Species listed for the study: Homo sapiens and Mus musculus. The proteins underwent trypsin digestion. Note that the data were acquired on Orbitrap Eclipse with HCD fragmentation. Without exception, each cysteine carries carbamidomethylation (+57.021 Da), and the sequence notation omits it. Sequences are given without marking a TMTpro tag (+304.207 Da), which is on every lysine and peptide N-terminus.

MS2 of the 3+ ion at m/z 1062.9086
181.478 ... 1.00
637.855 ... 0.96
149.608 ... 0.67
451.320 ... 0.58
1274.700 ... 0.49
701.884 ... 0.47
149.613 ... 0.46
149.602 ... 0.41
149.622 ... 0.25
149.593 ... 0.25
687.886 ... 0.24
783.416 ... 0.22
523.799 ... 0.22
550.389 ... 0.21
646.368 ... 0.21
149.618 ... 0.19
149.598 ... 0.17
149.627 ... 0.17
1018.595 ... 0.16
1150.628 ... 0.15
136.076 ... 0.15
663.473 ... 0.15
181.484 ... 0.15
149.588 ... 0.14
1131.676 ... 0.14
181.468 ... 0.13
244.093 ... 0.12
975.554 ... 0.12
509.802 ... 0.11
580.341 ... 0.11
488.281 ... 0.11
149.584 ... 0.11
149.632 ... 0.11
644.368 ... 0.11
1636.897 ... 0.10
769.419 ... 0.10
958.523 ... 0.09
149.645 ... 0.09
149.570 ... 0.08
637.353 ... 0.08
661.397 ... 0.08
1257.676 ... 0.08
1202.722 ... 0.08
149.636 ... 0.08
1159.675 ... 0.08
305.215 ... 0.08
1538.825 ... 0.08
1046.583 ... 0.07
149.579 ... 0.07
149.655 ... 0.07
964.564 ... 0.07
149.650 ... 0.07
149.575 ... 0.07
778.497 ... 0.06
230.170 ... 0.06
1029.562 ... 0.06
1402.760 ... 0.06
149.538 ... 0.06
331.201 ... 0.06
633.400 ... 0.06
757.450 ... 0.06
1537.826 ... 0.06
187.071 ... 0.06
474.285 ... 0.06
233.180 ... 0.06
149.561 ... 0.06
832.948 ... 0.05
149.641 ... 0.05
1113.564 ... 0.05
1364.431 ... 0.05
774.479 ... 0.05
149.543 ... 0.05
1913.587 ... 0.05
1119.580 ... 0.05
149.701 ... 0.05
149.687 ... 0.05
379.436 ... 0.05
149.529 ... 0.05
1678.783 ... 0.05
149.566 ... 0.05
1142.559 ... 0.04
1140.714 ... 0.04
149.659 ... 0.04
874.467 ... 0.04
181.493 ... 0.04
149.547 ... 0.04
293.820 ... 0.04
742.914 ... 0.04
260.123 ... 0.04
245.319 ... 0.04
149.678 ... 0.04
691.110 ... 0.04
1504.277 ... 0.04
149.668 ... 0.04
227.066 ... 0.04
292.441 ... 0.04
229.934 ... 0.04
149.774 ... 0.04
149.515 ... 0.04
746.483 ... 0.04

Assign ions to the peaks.
y1 at 451.320 | y2 at 550.389 | y3 at 663.473 | y4 at 778.497 | y6 at 964.564 | y8 at 1150.628 | b3 at 661.397 | b3 2+ at 331.201 | b4 at 774.479 | b6 at 975.554 | b6 2+ at 488.281 | b7 at 1046.583 | b7 2+ at 523.799 | b8 at 1159.675 | b8 2+ at 580.341 | b9 at 1274.700 | b9 2+ at 637.855 | b10 at 1402.760 | b10 2+ at 701.884 | b11 2+ at 783.416 | b12 2+ at 832.948 | b3-NH3 at 644.368 | b4-NH3 at 757.450 | b6-NH3 at 958.523 | b7-NH3 at 1029.562 | b9-NH3 at 1257.676 | b13-H2O 2+ at 874.467 | a3 at 633.400 | a4 at 746.483 | a7 at 1018.595 | a8 at 1131.676 | internal-GEG at 244.093 | internal-TGT at 260.123 | Imm-Y at 136.076 | cleaved tag at 305.215

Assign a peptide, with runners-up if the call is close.
RAEISNAIDQYVTGTIGEGEDLVK
Match probability: 0.99

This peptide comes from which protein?
Bifunctional purine biosynthesis protein ATIC (Atic, Q9CWJ9, Mus musculus), residues 484 to 507.

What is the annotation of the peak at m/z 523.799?
Ion: b7 2+. m/z: 523.799. Corresponds to the first 7 residues (RAEISNA), charge 2+.